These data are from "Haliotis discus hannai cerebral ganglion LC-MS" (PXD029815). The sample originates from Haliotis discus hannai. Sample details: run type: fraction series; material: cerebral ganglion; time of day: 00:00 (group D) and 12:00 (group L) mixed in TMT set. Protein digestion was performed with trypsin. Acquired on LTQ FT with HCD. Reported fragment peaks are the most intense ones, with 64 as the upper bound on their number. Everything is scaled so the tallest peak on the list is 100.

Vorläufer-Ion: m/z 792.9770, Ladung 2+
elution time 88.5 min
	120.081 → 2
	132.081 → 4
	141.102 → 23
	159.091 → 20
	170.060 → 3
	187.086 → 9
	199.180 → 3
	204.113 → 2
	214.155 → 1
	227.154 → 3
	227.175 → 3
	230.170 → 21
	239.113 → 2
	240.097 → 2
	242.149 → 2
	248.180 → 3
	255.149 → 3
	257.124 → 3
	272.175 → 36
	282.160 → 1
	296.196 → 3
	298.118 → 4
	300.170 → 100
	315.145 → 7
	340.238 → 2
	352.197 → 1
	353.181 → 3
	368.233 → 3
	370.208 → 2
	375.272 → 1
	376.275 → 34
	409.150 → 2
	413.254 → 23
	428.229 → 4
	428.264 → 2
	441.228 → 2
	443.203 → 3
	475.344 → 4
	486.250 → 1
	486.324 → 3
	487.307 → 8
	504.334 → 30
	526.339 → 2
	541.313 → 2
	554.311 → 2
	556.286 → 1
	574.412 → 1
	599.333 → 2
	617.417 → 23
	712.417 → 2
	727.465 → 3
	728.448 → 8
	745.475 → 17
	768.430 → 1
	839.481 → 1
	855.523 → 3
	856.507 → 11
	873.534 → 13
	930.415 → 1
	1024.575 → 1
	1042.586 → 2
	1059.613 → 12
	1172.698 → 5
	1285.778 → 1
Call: IWILWQQLQK(tmt), 0.99
Chemical formula: C75[13C]4H122N17[15N]O16
Calculated monoisotopic mass: 1583.9391 Da
Precursor mass error: +0.2 ppm
Intensity explained: 81%
Cleavages seen: 8 of 9
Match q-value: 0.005
Measured neutral mass: 1583.939 Da
Order not fixed by the main ion series: I1-W2
Matched peaks: 159.09 (imm(W)) | 199.18 (internal IL-CO) | 214.16 (internal QL-CO) | 227.18 (internal IL) | 230.17 (tag ion) | 242.15 (internal QL) | 257.12 (internal QQ) | 272.18 (a2) | 282.16 (b2-H2O) | 300.17 (b2) | 315.15 (internal WQ) | 370.21 (internal QQL) | 376.28 (y1) | 413.25 (b3) | 428.23 (internal LWQ) | 443.20 (internal WQQ) | 486.32 (y2-H2O) | 487.31 (y2-NH3) | 504.33 (y2) | 526.34 (b4) | 541.31 (internal ILWQ) | 556.29 (internal LWQQ) | 599.33 (internal WILW) | 617.42 (y3) | 712.42 (b5) | 727.47 (y4-H2O) | 728.45 (y4-NH3) | 745.48 (y4) | 856.51 (y5-NH3) | 873.53 (y5) | 1042.59 (y6-NH3) | 1059.61 (y6) | 1172.70 (y7) | 1285.78 (y8)